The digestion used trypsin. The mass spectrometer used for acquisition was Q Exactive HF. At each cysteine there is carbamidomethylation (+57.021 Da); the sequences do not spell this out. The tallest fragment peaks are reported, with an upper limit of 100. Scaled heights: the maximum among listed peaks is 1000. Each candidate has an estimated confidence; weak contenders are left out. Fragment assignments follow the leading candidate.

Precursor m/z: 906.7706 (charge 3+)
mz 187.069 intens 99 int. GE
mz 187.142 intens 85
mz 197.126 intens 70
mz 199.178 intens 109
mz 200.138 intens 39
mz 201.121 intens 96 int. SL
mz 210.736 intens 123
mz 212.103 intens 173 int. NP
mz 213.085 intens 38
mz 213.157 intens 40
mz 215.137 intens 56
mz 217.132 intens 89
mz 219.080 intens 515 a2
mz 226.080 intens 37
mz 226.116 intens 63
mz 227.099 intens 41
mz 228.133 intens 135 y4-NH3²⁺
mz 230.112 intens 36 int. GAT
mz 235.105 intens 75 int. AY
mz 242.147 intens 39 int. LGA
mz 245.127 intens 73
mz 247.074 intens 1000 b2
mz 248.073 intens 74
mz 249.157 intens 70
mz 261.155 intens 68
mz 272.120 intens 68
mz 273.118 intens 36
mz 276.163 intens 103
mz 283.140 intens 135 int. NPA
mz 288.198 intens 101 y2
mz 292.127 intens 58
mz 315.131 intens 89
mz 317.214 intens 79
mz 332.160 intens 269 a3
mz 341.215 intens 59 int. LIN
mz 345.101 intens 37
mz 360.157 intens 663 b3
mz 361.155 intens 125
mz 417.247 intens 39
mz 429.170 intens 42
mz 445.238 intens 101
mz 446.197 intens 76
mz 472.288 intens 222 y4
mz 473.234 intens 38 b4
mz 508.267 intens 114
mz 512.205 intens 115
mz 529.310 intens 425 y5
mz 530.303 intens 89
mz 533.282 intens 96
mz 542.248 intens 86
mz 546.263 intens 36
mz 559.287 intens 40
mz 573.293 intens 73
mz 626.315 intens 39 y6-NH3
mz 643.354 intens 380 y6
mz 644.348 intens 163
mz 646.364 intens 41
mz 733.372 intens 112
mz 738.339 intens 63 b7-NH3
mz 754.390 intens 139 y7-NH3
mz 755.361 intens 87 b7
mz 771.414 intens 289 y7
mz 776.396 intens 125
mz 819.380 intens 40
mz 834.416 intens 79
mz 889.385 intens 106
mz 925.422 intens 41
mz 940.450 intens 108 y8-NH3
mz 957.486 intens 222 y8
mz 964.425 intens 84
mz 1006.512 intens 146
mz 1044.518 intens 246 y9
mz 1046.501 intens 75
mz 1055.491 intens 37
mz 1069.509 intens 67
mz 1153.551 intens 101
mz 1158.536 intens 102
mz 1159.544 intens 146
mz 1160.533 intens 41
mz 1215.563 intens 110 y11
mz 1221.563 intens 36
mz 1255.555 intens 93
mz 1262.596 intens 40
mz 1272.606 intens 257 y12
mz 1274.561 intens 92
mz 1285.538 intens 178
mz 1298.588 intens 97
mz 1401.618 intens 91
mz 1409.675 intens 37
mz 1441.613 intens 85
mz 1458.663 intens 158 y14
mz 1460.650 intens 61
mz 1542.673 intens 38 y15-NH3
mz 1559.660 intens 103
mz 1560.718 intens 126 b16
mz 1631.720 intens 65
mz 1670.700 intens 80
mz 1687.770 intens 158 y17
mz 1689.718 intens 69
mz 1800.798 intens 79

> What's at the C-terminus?
R = arginine.

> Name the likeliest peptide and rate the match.
1. DMLINPAYLGATGEGGNSWQNGPSLR	near certain

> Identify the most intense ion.
m/z: 247.074 | Ion: b2 | Description: the first 2 residues (DM), charge 1+

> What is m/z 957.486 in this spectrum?
Assignment for m/z 957.486: y8, i.e. the last 8 residues (WQNGPSLR), charge 1+.